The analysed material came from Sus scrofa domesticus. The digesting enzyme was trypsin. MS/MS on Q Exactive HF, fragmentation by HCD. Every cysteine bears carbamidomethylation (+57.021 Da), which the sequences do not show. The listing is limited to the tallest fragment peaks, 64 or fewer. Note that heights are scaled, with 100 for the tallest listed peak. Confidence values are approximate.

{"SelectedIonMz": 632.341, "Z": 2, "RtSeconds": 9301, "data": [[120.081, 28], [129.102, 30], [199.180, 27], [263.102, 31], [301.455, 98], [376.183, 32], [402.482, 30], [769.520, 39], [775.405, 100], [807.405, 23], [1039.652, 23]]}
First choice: FDLIPFDALGR
Confidence: 90%
Competing matches: none found
Modified residues: none
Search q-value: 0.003
Neutral mass: 1262.667 Da
Peak labels:
120.081	F immonium
263.102	b2+
376.183	b3+
775.405	y7+